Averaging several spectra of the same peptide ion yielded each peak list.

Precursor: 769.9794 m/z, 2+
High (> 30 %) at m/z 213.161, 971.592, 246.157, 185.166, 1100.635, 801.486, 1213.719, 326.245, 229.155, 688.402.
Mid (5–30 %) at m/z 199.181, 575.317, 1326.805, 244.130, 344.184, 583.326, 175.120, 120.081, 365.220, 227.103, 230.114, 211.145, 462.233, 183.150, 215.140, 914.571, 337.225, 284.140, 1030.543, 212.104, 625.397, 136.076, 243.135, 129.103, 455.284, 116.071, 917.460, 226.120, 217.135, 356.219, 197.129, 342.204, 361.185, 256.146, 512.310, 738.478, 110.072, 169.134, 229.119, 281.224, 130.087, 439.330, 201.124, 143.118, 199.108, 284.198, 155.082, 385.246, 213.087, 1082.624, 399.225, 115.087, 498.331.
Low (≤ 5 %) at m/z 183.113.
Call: VIILEGILLLTDAR (prob. 99%)
Mods: none; Molecular formula: C71H127N17O20; Intensity explained: 60%; Cleavages seen: 12 of 13; Protein's organism: Escherichia coli
Fragment annotation:
b2: 213.161
y9: 971.592
y2: 246.157
a2: 185.166
y10: 1100.635
y7: 801.486
y11: 1213.719
b3: 326.245
y6: 688.402
y5: 575.317
y12: 1326.805
y1: 175.120
y4: 462.233
int(LT): 215.140
y8: 914.571
b6: 625.397
int(LE): 243.135
int(ILE): 356.219
int(LT-H2O): 197.129
y3: 361.185
b7: 738.478
b4: 439.330
int(GIL): 284.198
y10-H2O: 1082.624

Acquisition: Organism(s): Escherichia coli. Fragmentation technique: HCD.